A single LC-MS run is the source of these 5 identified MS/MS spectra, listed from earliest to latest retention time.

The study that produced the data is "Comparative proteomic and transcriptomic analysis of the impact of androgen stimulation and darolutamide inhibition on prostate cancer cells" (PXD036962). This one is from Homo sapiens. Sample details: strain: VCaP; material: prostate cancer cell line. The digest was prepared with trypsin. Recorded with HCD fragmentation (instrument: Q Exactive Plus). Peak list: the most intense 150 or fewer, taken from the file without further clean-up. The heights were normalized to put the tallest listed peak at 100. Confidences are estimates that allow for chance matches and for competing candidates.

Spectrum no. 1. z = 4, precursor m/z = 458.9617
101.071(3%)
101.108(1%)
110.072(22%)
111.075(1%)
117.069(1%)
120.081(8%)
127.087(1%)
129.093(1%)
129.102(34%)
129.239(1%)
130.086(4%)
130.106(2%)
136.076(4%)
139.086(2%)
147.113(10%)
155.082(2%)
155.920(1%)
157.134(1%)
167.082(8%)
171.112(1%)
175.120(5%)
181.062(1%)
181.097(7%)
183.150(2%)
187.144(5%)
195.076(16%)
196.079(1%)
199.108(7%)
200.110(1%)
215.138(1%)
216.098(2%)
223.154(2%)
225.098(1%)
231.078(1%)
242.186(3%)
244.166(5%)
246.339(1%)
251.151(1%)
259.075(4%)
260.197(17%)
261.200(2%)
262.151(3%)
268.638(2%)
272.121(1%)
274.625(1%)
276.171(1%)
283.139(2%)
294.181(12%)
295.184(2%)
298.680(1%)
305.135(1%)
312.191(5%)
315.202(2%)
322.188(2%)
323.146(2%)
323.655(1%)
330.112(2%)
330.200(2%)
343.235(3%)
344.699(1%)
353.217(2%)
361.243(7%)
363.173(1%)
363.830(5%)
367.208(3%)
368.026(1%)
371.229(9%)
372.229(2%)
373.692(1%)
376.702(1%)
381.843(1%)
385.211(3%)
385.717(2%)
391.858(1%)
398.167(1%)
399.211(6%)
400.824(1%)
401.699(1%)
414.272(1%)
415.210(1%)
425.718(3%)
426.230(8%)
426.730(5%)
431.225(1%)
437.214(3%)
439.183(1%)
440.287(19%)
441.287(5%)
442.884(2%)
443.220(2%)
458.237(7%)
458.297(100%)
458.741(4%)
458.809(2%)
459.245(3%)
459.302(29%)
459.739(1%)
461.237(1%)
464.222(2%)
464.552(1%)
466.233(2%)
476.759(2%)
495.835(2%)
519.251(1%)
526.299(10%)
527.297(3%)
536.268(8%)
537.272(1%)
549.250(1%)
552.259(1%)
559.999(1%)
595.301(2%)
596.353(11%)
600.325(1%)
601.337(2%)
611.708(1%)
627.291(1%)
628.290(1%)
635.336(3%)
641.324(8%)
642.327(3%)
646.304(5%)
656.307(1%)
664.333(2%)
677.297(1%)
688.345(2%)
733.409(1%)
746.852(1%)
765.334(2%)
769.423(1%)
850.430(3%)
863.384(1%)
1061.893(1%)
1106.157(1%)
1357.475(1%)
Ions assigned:
175.120	y1 +R
262.151	y2 +S
399.211	y3 +H
536.268	y4 +H
268.638	y4 2+
635.336	y5 +V
850.430	y7 +SQ
425.718	y7 2+
461.237	y8 2+ +A
627.291	y11 2+ +ANM(ox)
464.222	y12 3+ +H
259.075	b2 +(pyro)-QM(ox)
330.112	b3 +A
765.334	b7
373.692	y6-NH3 2+
195.076	b2-CH4SO
231.078	a2
101.071	imm(Q)
110.072	imm(H)
111.075	imm(H) isotope
196.079	b2-CH4SO isotope
537.272	y4 isotope
Rank 1: (pyro)-QM(ox)ALHANM(ox)ASQVHHSR
P(correct): 99%
Theoretical neutral mass: 1831.8206 Da
From protein: Tuberin (TSC2, P49815)
Another precursor seems to contribute: FKDPNAPK (2+), giving y1 147.113, y2 244.166, b2 276.171, y3 315.202, y5 526.299, y6 641.324, y7 769.423

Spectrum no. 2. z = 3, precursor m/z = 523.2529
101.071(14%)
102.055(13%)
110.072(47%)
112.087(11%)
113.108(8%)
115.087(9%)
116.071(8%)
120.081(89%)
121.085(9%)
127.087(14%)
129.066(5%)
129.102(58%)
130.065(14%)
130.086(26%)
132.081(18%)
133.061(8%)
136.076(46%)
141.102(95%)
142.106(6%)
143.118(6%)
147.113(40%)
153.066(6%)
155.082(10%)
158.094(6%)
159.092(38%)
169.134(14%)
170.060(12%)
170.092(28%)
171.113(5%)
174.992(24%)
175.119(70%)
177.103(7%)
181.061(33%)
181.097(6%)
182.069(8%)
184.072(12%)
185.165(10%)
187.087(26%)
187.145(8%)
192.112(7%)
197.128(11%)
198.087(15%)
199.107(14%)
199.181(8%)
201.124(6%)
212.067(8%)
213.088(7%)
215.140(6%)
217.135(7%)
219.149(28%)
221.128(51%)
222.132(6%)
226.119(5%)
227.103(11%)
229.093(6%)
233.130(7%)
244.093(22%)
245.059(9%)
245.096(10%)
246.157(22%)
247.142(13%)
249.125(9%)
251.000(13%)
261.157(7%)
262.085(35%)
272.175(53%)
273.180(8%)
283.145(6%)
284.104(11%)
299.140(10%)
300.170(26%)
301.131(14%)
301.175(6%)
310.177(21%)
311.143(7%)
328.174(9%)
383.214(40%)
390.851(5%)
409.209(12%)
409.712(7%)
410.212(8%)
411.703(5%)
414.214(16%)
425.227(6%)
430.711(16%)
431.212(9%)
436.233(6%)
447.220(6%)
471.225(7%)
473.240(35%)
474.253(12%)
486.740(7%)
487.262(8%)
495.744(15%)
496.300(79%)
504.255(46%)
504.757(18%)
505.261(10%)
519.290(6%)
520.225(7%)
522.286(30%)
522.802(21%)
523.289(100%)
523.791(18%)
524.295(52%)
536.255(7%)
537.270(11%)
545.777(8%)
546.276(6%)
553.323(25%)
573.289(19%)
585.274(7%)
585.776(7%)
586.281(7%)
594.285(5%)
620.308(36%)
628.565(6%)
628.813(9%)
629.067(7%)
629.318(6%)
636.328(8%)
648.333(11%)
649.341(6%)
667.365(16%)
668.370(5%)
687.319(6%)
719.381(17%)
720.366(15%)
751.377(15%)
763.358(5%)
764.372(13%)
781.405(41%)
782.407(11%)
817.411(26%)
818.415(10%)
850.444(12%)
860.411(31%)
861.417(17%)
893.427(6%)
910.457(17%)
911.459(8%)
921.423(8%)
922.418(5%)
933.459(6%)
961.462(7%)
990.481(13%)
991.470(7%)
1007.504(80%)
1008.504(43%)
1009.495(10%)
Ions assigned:
175.119	y1 +R
246.157	y2 +A
383.214	y3 +H
192.112	y3 2+
496.300	y4 +L
553.323	y5 +G
667.365	y6 +N
781.405	y7 +N
910.457	y8 +E
1007.504	y9 +P
504.255	y9 2+
300.170	b2 +LW
414.214	b3 +N
158.094	y1-NH3
764.372	y7-NH3
893.427	y8-NH3
447.220	y8-NH3 2+
990.481	y9-NH3
495.744	y9-NH3 2+
272.175	a2
102.055	imm(E)
110.072	imm(H)
112.087	imm(R-NH3)
159.092	imm(W)
273.180	a2 isotope
301.175	b2 isotope
504.757	y9 2+ isotope
505.261	y9 2+ 2nd isotope
668.370	y6 isotope
782.407	y7 isotope
911.459	y8 isotope
1008.504	y9 isotope
Rank 1: LWNM(ox)PENNGLHAR
P(correct): 99%
Theoretical neutral mass: 1566.7361 Da
From protein: Lariat debranching enzyme (DBR1, Q9UK59)

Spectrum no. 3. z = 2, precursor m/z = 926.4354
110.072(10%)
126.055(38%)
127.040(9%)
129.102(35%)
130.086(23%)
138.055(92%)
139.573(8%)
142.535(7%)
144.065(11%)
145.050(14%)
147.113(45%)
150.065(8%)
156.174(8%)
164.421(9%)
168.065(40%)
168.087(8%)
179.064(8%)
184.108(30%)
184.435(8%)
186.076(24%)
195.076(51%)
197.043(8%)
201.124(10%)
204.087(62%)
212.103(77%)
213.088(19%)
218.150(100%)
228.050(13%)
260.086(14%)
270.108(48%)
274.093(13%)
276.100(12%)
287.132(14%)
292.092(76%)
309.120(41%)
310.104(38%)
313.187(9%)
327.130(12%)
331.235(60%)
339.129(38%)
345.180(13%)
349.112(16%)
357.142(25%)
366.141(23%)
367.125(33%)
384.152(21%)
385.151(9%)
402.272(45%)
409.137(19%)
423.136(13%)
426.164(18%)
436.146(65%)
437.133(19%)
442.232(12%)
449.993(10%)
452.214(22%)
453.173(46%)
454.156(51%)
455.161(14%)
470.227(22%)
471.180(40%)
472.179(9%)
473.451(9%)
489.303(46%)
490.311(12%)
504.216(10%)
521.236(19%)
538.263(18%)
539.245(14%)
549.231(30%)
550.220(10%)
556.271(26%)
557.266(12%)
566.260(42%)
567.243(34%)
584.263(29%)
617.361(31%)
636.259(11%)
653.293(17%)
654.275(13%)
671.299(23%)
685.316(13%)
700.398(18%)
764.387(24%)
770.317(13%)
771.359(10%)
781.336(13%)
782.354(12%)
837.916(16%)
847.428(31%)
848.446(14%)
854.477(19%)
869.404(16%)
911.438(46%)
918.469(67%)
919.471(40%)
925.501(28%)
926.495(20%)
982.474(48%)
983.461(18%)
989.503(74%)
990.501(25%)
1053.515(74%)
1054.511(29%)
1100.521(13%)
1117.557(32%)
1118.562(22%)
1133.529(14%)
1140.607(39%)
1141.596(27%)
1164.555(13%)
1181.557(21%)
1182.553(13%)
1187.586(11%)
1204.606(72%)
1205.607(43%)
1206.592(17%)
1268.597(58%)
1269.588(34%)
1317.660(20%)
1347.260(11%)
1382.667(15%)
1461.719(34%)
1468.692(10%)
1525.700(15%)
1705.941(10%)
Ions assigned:
147.113	y1 +K
218.150	y2 +A
331.235	y3 +L
402.272	y4 +A
489.303	y5 +S
617.361	y6 +Q
764.387	y7 +M(ox)
911.438	y8 +M(ox)
982.474	y9 +A
1053.515	y10 +A
1181.557	y11 +Q
1268.597	y12 +S
1468.692	y14 +SL
869.404	y17 2+ +PDG
212.103	b2 +NP
327.130	b3 +D
384.152	b4 +G
471.180	b5 +S
584.263	b6 +L
671.299	b7 +S
129.102	y1-H2O
130.086	y1-NH3
201.124	y2-NH3
700.398	y7-CH4SO
847.428	y8-CH4SO
918.469	y9-CH4SO
989.503	y10-CH4SO
1164.555	y11-NH3
1204.606	y12-CH4SO
195.076	b2-NH3
309.120	b3-H2O
310.104	b3-NH3
366.141	b4-H2O
367.125	b4-NH3
453.173	b5-H2O
454.156	b5-NH3
566.260	b6-H2O
567.243	b6-NH3
653.293	b7-H2O
654.275	b7-NH3
781.336	b8-H2O
184.108	a2
556.271	a6
213.088	internal PD
260.086	internal DGS
270.108	internal PDG
276.100	internal M(ox)Q
287.132	internal SQA
345.180	internal GSLS
357.142	internal PDGS
423.136	internal M(ox)M(ox)Q
470.227	internal PDGSL
455.161	b5-NH3 isotope
472.179	b5 isotope
490.311	y5 isotope
919.471	y9-CH4SO isotope
990.501	y10-CH4SO isotope
1054.511	y10 isotope
1182.553	y11 isotope
1205.607	y12-CH4SO isotope
Rank 1: NPDGSLSQAAM(ox)M(ox)QSALAK
P(correct): 99%
Theoretical neutral mass: 1850.8502 Da
From protein: ATP-dependent RNA helicase DHX8 (DHX8, Q14562)

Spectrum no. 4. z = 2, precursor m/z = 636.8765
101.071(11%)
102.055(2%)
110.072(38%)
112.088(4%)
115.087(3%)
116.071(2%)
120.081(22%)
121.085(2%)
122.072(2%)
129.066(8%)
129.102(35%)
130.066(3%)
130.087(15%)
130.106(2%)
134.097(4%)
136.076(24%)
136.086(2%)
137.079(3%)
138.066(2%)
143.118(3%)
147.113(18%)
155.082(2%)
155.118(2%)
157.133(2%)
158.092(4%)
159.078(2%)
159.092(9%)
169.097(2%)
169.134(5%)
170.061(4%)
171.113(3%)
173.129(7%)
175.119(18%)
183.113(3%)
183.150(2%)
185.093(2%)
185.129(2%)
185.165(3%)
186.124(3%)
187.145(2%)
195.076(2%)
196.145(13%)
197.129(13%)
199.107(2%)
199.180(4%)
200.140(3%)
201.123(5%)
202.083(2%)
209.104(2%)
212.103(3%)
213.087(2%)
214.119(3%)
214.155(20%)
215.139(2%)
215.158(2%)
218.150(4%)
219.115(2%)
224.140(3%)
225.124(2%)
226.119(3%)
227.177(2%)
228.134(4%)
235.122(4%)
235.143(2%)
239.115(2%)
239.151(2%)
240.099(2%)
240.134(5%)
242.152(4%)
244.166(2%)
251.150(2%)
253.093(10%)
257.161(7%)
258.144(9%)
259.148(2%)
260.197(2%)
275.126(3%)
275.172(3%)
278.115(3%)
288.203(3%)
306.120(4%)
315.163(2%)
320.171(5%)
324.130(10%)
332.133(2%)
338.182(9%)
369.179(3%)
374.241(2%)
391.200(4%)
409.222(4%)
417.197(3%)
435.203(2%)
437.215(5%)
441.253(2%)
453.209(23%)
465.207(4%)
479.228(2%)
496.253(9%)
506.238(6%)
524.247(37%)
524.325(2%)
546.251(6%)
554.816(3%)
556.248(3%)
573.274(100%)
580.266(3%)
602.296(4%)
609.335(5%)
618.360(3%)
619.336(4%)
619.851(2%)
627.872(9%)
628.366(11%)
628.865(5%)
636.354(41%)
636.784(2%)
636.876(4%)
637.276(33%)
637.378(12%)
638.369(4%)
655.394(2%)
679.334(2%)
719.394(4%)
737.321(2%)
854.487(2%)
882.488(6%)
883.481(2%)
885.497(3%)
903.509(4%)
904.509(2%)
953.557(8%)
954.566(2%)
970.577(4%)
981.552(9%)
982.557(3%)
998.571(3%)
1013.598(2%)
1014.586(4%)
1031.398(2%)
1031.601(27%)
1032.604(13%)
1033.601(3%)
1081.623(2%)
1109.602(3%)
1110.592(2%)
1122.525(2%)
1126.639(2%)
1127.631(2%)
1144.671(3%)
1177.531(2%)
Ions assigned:
147.113	y1 +K
275.172	y2 +Q
374.241	y3 +V
618.360	y5 +PF
1031.601	y9
242.152	b2 +QI
655.394	b6
998.571	b9 +PFV
1126.639	b10 +Q
129.102	y1-H2O
130.087	y1-NH3
257.161	y2-H2O
258.144	y2-NH3
1013.598	y9-H2O
224.140	b2-H2O
225.124	b2-NH3
369.179	b4-NH3
882.488	b8-NH3
441.253	b8-H2O 2+
981.552	b9-NH3
1109.602	b10-NH3
554.816	b10-H2O 2+
101.071	a1
214.155	a2
627.872	precursor-H2O 2+
628.366	precursor-NH3 2+
636.876	precursor 2+
112.088	imm(R-NH3)
120.081	imm(F)
121.085	imm(F) isotope
130.106	y1-H2O isotope
215.158	a2 isotope
259.148	y2-NH3 isotope
628.865	precursor-NH3 2+ isotope
982.557	b9-NH3 isotope
1032.604	y9 isotope
1033.601	y9 2nd isotope
Rank 1: QIGSLRPFVQK
P(correct): 99%
Theoretical neutral mass: 1271.7350 Da
From protein: Beta/gamma crystallin domain-containing protein 1 (CRYBG1, Q9Y4K1)

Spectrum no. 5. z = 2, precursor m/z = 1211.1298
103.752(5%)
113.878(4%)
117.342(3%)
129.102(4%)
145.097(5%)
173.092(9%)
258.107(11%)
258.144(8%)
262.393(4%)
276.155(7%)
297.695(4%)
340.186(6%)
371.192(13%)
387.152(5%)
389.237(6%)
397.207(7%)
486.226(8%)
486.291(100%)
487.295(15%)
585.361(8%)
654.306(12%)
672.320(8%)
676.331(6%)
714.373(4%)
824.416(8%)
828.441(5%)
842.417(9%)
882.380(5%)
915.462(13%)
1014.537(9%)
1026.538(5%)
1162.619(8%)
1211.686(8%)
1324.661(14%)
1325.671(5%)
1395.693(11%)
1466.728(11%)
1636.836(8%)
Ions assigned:
276.155	y2 +EK
389.237	y3 +L
486.291	y4 +P
585.361	y5 +V
828.441	y7 +NE
915.462	y8 +S
1014.537	y9 +V
1324.661	y11 +YF
1395.693	y12 +A
1466.728	y13 +A
1636.836	y15 +GL
173.092	b2 +TA
672.320	b6
842.417	b8 +LG
1026.538	b10 +LA
129.102	y1-H2O
258.144	y2-H2O
397.207	b4-H2O
654.306	b6-H2O
824.416	b8-H2O
145.097	a2
258.107	internal EQ
340.186	internal PLE
371.192	internal LEQ
487.295	y4 isotope
1325.671	y11 isotope
Rank 1: TALEQELGLAAYFVSNEVPLEK
P(correct): 99%
Theoretical neutral mass: 2420.2475 Da
From protein: Protein GREB1 (GREB1, Q4ZG55)